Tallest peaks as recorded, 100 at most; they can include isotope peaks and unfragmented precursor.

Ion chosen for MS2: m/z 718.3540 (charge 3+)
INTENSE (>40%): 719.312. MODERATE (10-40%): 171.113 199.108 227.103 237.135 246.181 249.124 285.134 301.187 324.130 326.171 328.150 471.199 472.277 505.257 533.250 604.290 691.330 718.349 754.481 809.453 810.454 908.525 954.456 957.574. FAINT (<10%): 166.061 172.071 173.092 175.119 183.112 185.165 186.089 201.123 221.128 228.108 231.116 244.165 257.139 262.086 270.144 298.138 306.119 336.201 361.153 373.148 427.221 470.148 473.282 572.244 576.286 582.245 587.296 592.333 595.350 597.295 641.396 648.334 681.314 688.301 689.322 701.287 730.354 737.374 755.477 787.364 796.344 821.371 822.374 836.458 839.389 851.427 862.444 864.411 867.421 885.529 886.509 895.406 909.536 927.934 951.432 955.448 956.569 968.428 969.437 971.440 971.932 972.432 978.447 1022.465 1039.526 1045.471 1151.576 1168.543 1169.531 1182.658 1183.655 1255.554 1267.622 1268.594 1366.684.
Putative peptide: TPEVTC[+57.0215]VVVDVSHE[+14.0157]DPEVK
Assignment confidence: 85%
Elemental formula: C92H149N23O34S
Intensity explained: 24%
Stretches of unproven order: T1-P2, T5-C6, D10-V11, P16-E17, V18-K19
Peak assignments:
a2: 171.113
b2: 199.108
y2: 246.181
int. PEV: 326.171
b3: 328.150
int. VTC[+57.0215]: 361.153
b4: 427.221
y4: 472.277
y4 13C: 473.282
y5: 587.296
b6: 688.301
prec+++: 718.349
y6: 730.354
b7: 787.364
y7: 867.421
y8: 954.456
y10: 1168.543
y11: 1267.622
b12-H2O: 1268.594
y12: 1366.684

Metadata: Sample source (organism): Homo sapiens. Sample details: material: wound fluid; clinical group: fingertip amputation wound; treatment: silicone finger cap. The digesting enzyme was trypsin. The measurements were made on Q Exactive HF.